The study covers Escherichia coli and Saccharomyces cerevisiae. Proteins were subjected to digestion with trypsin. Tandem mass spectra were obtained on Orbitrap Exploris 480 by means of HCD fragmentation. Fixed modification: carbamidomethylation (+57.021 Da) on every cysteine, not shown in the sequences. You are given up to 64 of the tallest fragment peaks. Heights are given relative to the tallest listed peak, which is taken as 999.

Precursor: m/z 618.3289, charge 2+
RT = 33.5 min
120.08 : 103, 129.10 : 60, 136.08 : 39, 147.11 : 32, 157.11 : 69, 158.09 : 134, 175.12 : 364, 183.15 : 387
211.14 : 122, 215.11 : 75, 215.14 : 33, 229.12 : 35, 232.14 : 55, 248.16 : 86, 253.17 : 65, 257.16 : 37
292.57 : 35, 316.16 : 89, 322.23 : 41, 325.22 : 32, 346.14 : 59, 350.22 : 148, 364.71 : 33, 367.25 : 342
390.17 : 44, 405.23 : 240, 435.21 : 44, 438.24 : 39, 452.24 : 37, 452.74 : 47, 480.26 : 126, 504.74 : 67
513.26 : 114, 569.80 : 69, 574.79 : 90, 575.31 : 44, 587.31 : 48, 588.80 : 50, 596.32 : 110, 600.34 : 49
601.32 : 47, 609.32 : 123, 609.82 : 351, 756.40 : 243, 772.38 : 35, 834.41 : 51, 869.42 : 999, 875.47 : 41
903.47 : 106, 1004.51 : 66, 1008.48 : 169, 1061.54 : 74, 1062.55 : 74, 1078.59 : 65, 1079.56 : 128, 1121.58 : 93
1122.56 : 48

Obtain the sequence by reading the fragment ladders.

For the precursor at m/z 618.3289 in charge state 2+, the neutral mass is 1234.643 Da.

y ladder (C-terminus first), start = water + proton (19.018):
y1 175.12: +156.10 = R
y2 232.14: +57.02 = G
y4 480.26: +248.12 = possibly F + T
y6 772.38: +292.12 = possibly E + Y
y7 869.42: +97.04 = P
From the final y ion to the full peptide (MH+): 366.23 = unidentified residues

b ladder, starting at 1.007 for a proton, read from the N-terminus:
b2 211.14: +210.13 = possibly L/I + P
b3 367.25: +156.11 = R
b ion 756.40: +389.15 = unidentified residues
b ion 903.47: +147.07 = F
b ion 1004.51: +101.04 = T
b ion 1061.54: +57.03 = G
Step from the final b ion to the whole peptide (MH+ - H2O): 156.10 = R

Putting the steps together: [gap 210.13]RP[gap 292.12]FTGR. This is not a full sequence.

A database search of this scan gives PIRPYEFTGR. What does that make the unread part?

PI accounts for the 210.13 gap (calc. 210.137).
YE accounts for the 292.12 gap (calc. 292.106).
Total: 1234.646 Da calculated, 1234.643 Da from the precursor.

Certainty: 0.99
Fragment matches: 120.08 F immonium; 136.08 Y immonium; 157.11 y1-18; 158.09 y1-17; 175.12 y1; 183.15 a2; 211.14 b2; 215.11 y2-17; 232.14 y2; 316.16 y3-17; 350.22 b3-17; 367.25 b3; 390.17 int(PYE); 435.21 y7(2+); 452.24 b7(2+); 480.26 y4; 504.74 y8-17(2+); 513.26 y8(2+); 569.80 y9(2+); 609.32 parent-18(2+); 609.82 parent-17(2+); 756.40 b6; 772.38 y6; 869.42 y7; 875.47 a7; 903.47 b7; 1004.51 b8; 1008.48 y8-17; 1061.54 b9; 1062.55 b9 M+1; 1121.58 y9-17